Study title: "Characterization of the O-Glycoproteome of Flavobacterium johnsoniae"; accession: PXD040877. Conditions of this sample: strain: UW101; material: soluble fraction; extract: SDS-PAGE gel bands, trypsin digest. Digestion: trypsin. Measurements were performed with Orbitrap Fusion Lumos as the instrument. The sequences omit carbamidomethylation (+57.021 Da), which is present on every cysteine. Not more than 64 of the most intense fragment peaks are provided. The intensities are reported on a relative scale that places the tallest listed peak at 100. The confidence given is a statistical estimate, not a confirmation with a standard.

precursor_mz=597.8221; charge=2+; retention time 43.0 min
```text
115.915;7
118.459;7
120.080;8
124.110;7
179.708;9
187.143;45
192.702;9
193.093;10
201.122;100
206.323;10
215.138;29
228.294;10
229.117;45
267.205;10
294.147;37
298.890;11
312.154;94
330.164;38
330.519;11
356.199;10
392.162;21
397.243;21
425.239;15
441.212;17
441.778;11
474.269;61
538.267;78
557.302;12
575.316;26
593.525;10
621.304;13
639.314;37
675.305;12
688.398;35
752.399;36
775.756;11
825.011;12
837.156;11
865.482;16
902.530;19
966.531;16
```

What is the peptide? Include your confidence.
DLTIITPFM(ox)K [almost certain]

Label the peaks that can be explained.
- 294.147: y2+
- 441.212: y3+
- 538.267: y4+
- 639.314: y5+
- 752.399: y6+
- 865.482: y7+
- 966.531: y8+
- 229.117: b2+
- 330.164: b3+
- 474.269: y4-CH4SO+
- 575.316: y5-CH4SO+
- 621.304: y5-H2O+
- 688.398: y6-CH4SO+
- 902.530: y8-CH4SO+
- 312.154: b3-H2O+
- 425.239: b4-H2O+
- 201.122: a2+
- 187.143: internal LT-CO
- 215.138: internal LT
- 392.162: internal PFM(ox)
- 120.080: imm F

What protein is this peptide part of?
oxoglutarate dehydrogenase (succinyl-transferring) (kgd, A5FKI2), residues 513 to 522.

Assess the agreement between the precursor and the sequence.
From the calculated m/z, 597.8256, an error of -5.8 ppm follows.

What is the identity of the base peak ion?
Assignment for m/z 201.122: a2+, i.e. the first 2 residues (DL), charge 1+, minus CO.

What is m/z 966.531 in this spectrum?
At m/z 966.531 the ion is y8+, which denotes the last 8 residues (TIITPFMK), charge 1+.